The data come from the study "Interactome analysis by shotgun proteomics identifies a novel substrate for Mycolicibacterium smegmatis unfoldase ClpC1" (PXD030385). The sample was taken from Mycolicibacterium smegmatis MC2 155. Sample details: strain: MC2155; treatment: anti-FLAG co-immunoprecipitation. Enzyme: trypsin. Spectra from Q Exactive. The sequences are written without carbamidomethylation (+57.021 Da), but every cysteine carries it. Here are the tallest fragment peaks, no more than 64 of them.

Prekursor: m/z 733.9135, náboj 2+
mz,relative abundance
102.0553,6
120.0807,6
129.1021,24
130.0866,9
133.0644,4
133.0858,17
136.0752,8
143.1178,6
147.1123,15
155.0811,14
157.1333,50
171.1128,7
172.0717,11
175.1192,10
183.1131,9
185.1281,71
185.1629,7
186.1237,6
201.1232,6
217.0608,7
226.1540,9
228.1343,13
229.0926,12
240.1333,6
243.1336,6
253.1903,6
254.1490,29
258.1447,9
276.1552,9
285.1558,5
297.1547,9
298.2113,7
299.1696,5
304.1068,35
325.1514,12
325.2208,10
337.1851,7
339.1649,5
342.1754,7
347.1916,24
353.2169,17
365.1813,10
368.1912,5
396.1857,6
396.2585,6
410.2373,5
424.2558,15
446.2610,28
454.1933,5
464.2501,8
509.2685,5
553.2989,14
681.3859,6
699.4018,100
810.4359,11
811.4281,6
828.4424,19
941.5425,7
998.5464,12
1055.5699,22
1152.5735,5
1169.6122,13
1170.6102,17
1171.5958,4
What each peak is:
147.11  y1
276.16  y2
347.19  y3
446.26  y4
699.40  y7
828.44  y8
998.55  y10
1055.57  y11
1169.61  y12
185.13  b2
298.21  b3
129.10  y1-H2O
130.09  y1-NH3
258.14  y2-H2O
681.39  y7-H2O
810.44  y8-H2O
509.27  b6-NH3
157.13  a2
143.12  int. GL-CO
155.08  int. PG
171.11  int. GL
172.07  int. NG
228.13  int. LN
229.09  int. NGG
243.13  int. LE
254.15  int. PGV
285.16  int. LNG
299.17  int. ALN
342.18  int. LNGG
353.22  int. PGVV
424.26  int. PGVVA
553.30  int. PGVVAE
102.06  E immonium
1170.61  y12 M+1
Rank 1: IALNGGLEPGVVAEK, probability 99%
Elemental formula: C65H111N17O21 | Monoisotopic mass: 1465.8140 Da | Error: -1.1 ppm | Protein match: Chaperonin GroEL 2 (groEL2, A0QQU5) | Species: Mycolicibacterium smegmatis